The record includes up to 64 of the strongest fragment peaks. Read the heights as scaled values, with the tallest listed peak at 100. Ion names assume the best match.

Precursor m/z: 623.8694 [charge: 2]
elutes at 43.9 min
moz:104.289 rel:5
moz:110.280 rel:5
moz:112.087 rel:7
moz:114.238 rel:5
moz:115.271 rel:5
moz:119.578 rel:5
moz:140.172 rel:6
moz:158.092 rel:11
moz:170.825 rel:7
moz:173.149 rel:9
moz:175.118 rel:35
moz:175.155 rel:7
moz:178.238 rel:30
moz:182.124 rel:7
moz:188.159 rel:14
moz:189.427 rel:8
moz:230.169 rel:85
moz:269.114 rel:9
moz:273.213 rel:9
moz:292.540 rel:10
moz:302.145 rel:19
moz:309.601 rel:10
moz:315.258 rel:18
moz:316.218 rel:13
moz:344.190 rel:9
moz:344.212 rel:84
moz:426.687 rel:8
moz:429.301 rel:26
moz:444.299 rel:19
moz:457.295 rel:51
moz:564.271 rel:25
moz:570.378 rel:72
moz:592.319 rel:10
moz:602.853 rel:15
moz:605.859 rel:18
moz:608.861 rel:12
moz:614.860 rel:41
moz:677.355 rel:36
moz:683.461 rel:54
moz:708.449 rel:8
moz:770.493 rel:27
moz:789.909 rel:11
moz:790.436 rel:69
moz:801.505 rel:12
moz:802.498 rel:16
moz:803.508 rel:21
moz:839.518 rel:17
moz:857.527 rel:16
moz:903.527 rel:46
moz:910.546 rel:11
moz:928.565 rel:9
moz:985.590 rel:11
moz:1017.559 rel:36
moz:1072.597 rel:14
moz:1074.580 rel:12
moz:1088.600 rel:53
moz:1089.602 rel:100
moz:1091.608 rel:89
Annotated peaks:
175.118	y1
564.271	y6
677.355	y7
790.436	y8
903.527	y9
344.212	b1
457.295	b2
570.378	b3
683.461	b4
770.493	b5
857.527	b6
928.565	b7
985.590	b8
158.092	y1-NH3
302.145	y3-NH3
839.518	b6-H2O
910.546	b7-H2O
316.218	a1
429.301	a2
614.860	prec-H2O++
112.087	R-NH3 immonium
230.169	intact tag
Likeliest peptide: [TMT6plex]-NILISSAGSR
Certainty: 0.99
Chemical formula: C50[13C]4H96N15[15N]O17
Theoretical neutral mass: 1245.7244 Da
Matched intensity: 55%
Backbone bonds with an ion: 9 of 9
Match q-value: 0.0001
Source protein: Collagen type VI alpha 3 chain (COL6A3, A0ABI7X184)
Residues: 912-921
Species: Felis catus
Observed mass: 1245.724 Da
Stretches of unproven order: none

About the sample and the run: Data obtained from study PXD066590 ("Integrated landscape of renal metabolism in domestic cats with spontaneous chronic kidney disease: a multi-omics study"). Sample organism: Felis catus. Recorded for this sample: material: kidney medulla. Protease used: trypsin. Measured on Orbitrap Fusion Lumos.